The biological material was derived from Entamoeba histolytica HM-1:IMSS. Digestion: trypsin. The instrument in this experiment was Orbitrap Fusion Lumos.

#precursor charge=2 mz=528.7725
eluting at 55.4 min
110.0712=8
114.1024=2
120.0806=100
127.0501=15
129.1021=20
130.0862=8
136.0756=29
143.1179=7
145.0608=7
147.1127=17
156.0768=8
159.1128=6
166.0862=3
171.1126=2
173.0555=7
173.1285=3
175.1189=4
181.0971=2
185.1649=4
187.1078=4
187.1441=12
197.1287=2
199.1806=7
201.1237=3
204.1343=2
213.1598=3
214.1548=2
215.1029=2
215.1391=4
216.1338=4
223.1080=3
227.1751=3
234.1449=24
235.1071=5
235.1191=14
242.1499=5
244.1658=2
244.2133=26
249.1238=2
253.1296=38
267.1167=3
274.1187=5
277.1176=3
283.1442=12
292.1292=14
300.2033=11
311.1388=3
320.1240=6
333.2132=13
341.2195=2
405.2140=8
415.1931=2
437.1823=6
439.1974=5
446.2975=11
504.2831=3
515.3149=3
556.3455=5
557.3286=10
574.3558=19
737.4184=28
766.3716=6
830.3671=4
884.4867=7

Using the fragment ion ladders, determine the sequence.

Precursor m/z = 528.7725, charge = 2+, neutral mass = 1055.530 Da.

y series, read from the C-terminus, starting from water plus a proton (19.018):
y1 147.1127: +128.0949 = K
y2 234.1449: +87.0322 = S
y3 333.2132: +99.0683 = V
y4 446.2975: +113.0843 = L/I
y5 574.3558: +128.0583 = Q
y6 737.4184: +163.0626 = Y
y7 884.4867: +147.0683 = F
The gap from the last y ion to the whole peptide (MH+) is 172.05, which corresponds to a mass that would fit D + G

Here is the b series, read from the N-terminus and starting from a proton (1.007):
b2 173.0555: +172.0482 = a mass that would fit D + G
b3 320.1240: +147.0685 = F

The steps fix (172.0482 Da)FYQLVSK, where a mass stands for residues that they leave open. L stands for leucine or isoleucine, which have the same mass.

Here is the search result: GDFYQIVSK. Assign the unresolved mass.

172.0482 Da is GD, whose residues add up to 172.048.
The peptide's calculated mass is 1055.529 Da.

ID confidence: 99%
Interpreted peaks: 147.1127 is y1, 234.1449 is y2, 333.2132 is y3, 446.2975 is y4, 574.3558 is y5, 737.4184 is y6, 884.4867 is y7, 173.0555 is b2, 320.1240 is b3, 129.1021 is y1-18, 130.0862 is y1-17, 216.1338 is y2-18, 215.1391 is y4-17(2+), 556.3455 is y5-18, 557.3286 is y5-17, 145.0608 is a2, 292.1292 is a3, 159.1128 is VS-28 internal, 185.1649 is IV-28 internal, 187.1078 is VS internal, 213.1598 is IV internal, 214.1548 is QI-28 internal, 242.1499 is QI internal, 283.1442 is FY-28 internal, 311.1388 is FY internal, 341.2195 is QIV internal, 405.2140 is YQI internal, 439.1974 is FYQ internal, 504.2831 is YQIV internal, 120.0806 is F immonium, 136.0756 is Y immonium